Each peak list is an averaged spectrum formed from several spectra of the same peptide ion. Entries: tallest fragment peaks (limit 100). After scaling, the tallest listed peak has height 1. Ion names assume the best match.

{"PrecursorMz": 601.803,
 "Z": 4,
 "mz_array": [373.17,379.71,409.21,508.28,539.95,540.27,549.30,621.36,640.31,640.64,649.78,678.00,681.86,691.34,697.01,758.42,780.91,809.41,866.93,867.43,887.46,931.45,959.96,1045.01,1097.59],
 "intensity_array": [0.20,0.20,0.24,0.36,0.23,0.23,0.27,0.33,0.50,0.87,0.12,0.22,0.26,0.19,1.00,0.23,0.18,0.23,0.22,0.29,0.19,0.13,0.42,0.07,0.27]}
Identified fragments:
* 409.21 = y3
* 508.28 = y4
* 621.36 = y5
* 758.42 = y6
* 379.71 = y6++
* 887.46 = y7
* 1097.59 = y9
* 549.30 = y9++
* 681.86 = y11++
* 780.91 = y13++
* 809.41 = y14++
* 539.95 = y14+++
* 866.93 = y15++
* 931.45 = y16++
* 959.96 = y17++
* 640.31 = y17+++
* 678.00 = y18+++
* 1045.01 = y19++
* 697.01 = y19+++
* 373.17 = b4
* 640.64 = y17+++ isotope
* 867.43 = y15++ isotope
Best candidate: DSIGLGEDGPTHQPIEHLVSFR
Assignment confidence: 0.99
PTMs: none
Theoretical neutral mass: 2403.1819 Da
Share of listed intensity explained: 93%
Bonds covered: 14 of 21
Source protein: Transketolase, chloroplastic (Q7SIC9)
Residues: 475-496
Organism: Zea mays

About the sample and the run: The sample is from Zea mays. Peptide fragmentation: CID.